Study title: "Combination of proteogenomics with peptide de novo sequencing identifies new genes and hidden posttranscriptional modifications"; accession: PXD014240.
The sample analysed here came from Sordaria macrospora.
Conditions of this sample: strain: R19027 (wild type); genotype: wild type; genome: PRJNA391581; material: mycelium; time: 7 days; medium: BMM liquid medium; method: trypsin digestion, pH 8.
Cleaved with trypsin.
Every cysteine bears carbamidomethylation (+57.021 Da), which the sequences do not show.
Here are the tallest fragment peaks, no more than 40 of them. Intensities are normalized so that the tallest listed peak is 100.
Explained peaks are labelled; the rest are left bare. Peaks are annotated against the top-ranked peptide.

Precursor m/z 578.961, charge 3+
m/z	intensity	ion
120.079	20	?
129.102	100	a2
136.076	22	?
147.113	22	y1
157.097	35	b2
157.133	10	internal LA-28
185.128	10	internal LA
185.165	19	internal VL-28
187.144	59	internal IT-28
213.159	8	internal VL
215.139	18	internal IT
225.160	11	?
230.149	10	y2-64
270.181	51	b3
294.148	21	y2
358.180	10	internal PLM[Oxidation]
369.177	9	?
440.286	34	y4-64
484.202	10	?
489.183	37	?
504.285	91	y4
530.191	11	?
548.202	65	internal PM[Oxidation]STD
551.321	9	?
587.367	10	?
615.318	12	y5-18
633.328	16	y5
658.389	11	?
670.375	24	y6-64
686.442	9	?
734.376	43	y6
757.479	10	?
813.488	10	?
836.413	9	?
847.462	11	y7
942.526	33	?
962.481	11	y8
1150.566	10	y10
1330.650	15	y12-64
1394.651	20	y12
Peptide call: GVLAPM[Oxidation]STDITEPLM[Oxidation]K (almost certain, 99%)
Mods: oxidation on M6 and oxidation on M15; Formula: C74H127N17O26S2; Bond coverage: 11 of 15; Source protein: Saccharopine dehydrogenase [NADP(+), L-glutamate-forming] (SMACR_02595, A0A8S9A061); Neutral mass: 1733.861 Da; Order not shown by the fragments: G1-V2, P5-M6, S7-T8, P13-L14